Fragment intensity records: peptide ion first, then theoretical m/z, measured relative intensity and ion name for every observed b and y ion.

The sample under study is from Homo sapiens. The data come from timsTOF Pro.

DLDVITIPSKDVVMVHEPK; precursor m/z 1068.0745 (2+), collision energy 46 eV
344.145	100	b3
373.208	48	y3
443.214	81	b4
510.267	57	y4
609.336	40	y5
657.345	41	b6
770.429	43	b7
839.444	43	y7
1053.540	90	y9
1365.719	17	y12

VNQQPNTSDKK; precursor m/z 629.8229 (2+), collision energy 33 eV
214.119	11	b2
275.208	70	y2
342.177	74	b3
390.235	43	y3
470.236	44	b4
477.267	14	y4
578.314	61	y5
692.357	48	y6
789.410	100	y7
869.411	63	b8
917.469	38	y8
984.438	23	b9
1045.527	38	y9

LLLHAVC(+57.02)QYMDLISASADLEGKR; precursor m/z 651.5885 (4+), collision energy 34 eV
227.175	61	b2
359.198	90	y6++
360.235	23	y3
394.717	58	y7++
438.233	66	y8++
468.260	52	b8++
473.751	56	y9++
477.318	55	b4
489.278	75	y4
517.267	100	y10++
548.355	65	b5
549.792	34	b9++
573.809	45	y11++
602.362	64	y5
615.312	39	b10++
630.351	93	y12++
647.424	80	b6
687.865	40	y13++
717.389	56	y6
729.368	48	b12++
753.385	44	y14++
788.426	39	y7
807.455	44	b7
829.426	20	b14++
834.917	43	y15++
875.458	73	y8
908.460	22	b16++
935.513	46	b8
946.495	100	y9
978.961	25	y17++
1033.527	93	y10
1098.576	25	b9
1146.611	49	y11
1229.617	8	b10
1344.644	23	b11
1374.722	16	y13

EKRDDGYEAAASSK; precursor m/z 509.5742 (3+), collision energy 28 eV
234.145	9	y2
321.177	33	y3
322.654	86	b5++
351.164	88	b6++
392.214	77	y4
413.701	67	y8++
432.696	48	b7++
463.251	73	y5
497.217	89	b8++
532.736	18	b9++
534.288	100	y6
568.254	57	b10++
603.773	30	b11++
635.289	50	y12++
644.300	9	b5
663.331	72	y7
699.336	50	y13++
701.321	56	b6
826.394	10	y8
864.385	41	b7
993.427	18	b8

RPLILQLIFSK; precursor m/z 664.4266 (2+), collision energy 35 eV
234.145	10	y2
367.245	7	b3
381.213	100	y3
480.329	58	b4
494.297	41	y4
593.413	55	b5
607.381	8	y5
721.472	58	b6
735.440	10	y6
834.556	60	b7
848.524	7	y7
947.640	17	b8
961.608	3	y8
1094.708	19	b9
1171.745	17	y10
1181.740	14	b10

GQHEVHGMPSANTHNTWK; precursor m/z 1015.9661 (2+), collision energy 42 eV
323.146	41	b3
452.189	100	b4
548.283	48	y4
551.257	63	b5
685.342	10	y5
688.316	9	b6
745.338	21	b7
786.389	32	y6
876.378	21	b8
900.432	9	y7
1058.501	32	y9
1155.554	20	y10
1480.675	19	y13

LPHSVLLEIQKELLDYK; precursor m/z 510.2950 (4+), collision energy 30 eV
310.176	60	y2
348.203	30	b3
425.203	100	y3
435.235	24	b4
534.303	74	b5
538.287	34	y4
575.329	34	y9++
639.851	66	y10++
647.388	100	b6
651.371	71	y5
694.401	60	b12++
696.393	57	y11++
760.472	14	b7
780.414	89	y6
845.985	37	y14++
889.514	63	b8
908.509	54	y7
1036.567	24	y8

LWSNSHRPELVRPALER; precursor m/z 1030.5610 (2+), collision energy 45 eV
300.171	50	b2
585.336	100	y5
741.437	17	y6
953.589	18	y8
1107.533	55	b9
1179.684	43	y10

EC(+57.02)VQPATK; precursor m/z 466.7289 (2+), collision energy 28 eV
248.160	34	y2
319.198	52	y3
389.149	36	b3
416.250	100	y4
544.309	52	y5
643.377	11	y6
786.345	31	b7
803.408	44	y7

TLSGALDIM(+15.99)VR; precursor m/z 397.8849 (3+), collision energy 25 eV
325.171	66	y5++
381.713	57	y6++
430.230	100	b5
445.742	92	y8++
489.258	41	y9++
545.800	59	y10++